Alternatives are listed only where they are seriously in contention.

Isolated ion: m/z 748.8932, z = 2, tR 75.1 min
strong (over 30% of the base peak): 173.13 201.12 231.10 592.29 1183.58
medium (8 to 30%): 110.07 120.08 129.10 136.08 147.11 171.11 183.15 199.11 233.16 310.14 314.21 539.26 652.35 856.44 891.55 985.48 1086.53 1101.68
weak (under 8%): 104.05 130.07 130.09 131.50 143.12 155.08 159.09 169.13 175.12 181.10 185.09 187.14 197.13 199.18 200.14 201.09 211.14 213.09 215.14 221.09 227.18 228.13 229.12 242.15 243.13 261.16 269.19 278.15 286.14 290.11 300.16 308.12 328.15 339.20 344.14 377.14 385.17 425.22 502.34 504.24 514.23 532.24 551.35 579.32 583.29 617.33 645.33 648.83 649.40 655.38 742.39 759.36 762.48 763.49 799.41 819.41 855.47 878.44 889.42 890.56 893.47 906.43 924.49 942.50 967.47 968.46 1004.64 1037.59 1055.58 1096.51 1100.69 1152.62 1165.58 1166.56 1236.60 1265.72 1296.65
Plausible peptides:
- SLIPTEGFINFMK (high)
Mods: none; Mass error: -1.8 ppm; Share of listed intensity explained: 73%; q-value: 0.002; Protein: Uncharacterized protein (PSYICH_LOCUS14928, A0A9P0GMS7); Protein positions: 1282-1294; Cleavage: one end was not made by the enzyme; Order not shown by the fragments: S1-L2
Assignments: 104.05 [immonium M], 120.08 [immonium F], 129.10 [y1-H2O], 130.09 [y1-NH3], 147.11 [y1], 171.11 [PT-CO internal], 173.13 [a2], 181.10 [PT-H2O internal], 183.15 [IP-CO internal], 199.11 [PT internal], 199.18 [LI-CO internal], 200.14 [IN-CO internal], 201.12 [b2], 211.14 [IP internal], 213.09 [TE-H2O internal], 227.18 [LI internal], 228.13 [IN internal], 231.10 [TE internal], 233.16 [FI-CO internal], 261.16 [FI internal], 278.15 [y2], 310.14 [PTE-H2O internal], 314.21 [b3], 328.15 [PTE internal], 385.17 [PTEG internal], 425.22 [y3], 532.24 [PTEGF internal], 539.26 [y4], 583.29 [y10-H2O++], 592.29 [y10++], 645.33 [PTEGFI internal], 648.83 [y11++], 652.35 [y5], 799.41 [y6], 856.44 [y7], 967.47 [y8-H2O], 968.46 [y8-NH3], 985.48 [y8], 1086.53 [y9], 1165.58 [y10-H2O], 1166.56 [y10-NH3], 1183.58 [y10]

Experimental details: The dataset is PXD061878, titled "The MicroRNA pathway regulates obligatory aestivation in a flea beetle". The sample derives from Psylliodes chrysocephalus. Conditions of this sample: material: whole body, adult females (pool of 4). Digestion protease: trypsin. The spectra come from Q Exactive, and fragmentation was by HCD.